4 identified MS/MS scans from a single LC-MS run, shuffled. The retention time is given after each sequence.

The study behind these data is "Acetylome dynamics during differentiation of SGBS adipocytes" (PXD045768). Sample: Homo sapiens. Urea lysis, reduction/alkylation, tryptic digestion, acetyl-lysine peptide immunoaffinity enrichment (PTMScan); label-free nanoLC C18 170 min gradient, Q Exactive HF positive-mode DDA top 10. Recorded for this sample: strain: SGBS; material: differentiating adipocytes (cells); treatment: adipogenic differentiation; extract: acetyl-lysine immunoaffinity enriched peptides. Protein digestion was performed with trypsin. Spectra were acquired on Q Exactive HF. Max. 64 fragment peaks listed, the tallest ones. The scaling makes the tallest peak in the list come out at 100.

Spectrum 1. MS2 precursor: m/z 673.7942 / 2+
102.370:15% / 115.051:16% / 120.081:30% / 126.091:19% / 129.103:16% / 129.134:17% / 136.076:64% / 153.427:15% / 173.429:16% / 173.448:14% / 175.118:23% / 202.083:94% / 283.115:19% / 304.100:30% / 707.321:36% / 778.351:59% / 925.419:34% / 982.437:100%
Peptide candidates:
* SNYGFANSAMER: 99%
Peak identities: 120.081 immonium F, 136.076 immonium Y, 175.118 y1, 202.083 b2, 707.321 y6, 778.351 y7, 925.419 y8, 982.437 y9
Retention time: 40.5 min

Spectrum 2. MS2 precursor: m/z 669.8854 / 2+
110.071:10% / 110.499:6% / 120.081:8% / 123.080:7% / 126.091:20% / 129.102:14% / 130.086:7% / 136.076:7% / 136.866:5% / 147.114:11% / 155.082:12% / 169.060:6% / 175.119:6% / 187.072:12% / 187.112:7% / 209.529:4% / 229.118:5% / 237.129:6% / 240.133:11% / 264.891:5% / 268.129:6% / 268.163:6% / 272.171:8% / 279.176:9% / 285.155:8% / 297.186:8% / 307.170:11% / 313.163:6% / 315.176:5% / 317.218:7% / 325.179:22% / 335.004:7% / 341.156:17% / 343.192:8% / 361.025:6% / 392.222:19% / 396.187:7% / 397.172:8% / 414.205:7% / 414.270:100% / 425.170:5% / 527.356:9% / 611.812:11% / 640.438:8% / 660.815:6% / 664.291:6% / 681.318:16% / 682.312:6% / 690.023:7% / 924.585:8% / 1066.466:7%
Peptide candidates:
* EGVENK[Acetyl]LIPGLK: 99%
Peak identities: 126.091 immonium K(ac)-NH3, 129.102 y1-H2O, 130.086 y1-NH3, 147.114 y1, 169.060 b2-H2O, 187.072 b2, 268.129 b3-H2O, 268.163 internal IPG, 317.218 y3, 397.172 b4-H2O, 414.270 y4, 527.356 y5, 640.438 y6, 681.318 b6-H2O, 682.312 b6-NH3, 924.585 y8
Retention time: 68.2 min

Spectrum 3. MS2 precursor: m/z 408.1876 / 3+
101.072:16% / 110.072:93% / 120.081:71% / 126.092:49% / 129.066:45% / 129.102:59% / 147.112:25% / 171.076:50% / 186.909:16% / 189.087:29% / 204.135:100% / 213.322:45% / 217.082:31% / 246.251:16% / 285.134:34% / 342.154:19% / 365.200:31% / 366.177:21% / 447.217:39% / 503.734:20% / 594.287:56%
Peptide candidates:
* TDAGFHFAGDGK: 99%
Peak identities: 101.072 internal AG-CO, 110.072 immonium H, 120.081 immonium F, 129.066 internal AG, 129.102 y1-H2O, 147.112 y1, 189.087 a2, 204.135 y2, 217.082 b2, 285.134 internal FH, 342.154 internal GFH, 366.177 y7^2, 447.217 y5, 503.734 y10^2, 594.287 y6
Retention time: 30.7 min

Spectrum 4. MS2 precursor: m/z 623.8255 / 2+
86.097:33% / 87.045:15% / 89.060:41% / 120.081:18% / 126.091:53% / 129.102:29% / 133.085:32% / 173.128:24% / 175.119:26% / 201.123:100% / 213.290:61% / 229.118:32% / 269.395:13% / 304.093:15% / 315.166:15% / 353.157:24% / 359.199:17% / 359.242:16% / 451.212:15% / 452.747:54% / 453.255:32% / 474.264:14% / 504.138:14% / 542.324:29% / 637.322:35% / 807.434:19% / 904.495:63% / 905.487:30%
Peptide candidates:
* DLNPK[Acetyl]YDAIR: 99%
Peak identities: 86.097 immonium L/I, 126.091 immonium K(ac)-NH3, 175.119 y1, 201.123 a2, 229.118 b2, 315.166 a3, 359.242 y3, 452.747 y7^2, 474.264 y4, 637.322 y5, 807.434 y6, 904.495 y7
Retention time: 54.1 min